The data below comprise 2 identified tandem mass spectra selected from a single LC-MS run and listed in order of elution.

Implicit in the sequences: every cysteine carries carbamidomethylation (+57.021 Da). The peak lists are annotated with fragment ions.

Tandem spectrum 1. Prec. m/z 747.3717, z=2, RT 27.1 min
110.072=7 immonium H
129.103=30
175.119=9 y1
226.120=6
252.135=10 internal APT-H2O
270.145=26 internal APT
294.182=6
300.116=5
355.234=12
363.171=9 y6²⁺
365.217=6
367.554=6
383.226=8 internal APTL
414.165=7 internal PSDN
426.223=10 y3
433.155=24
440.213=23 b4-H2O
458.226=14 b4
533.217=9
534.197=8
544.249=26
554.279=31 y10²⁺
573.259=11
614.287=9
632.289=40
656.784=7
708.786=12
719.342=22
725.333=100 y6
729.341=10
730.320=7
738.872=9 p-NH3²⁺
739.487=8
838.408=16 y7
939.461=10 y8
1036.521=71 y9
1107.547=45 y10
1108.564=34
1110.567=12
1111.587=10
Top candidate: EEKAPTLPSDNHR 99%

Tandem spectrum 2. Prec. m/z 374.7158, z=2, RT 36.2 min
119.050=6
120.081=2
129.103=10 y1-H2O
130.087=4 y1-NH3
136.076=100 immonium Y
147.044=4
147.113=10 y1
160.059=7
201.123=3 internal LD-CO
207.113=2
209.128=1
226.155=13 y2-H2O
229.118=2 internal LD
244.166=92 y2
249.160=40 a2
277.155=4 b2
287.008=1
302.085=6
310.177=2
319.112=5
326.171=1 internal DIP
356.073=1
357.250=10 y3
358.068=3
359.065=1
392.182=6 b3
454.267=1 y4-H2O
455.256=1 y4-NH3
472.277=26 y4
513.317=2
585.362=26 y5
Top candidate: YLDIPK 95%

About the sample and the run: Species: Homo sapiens. Which fragmentation method? HCD.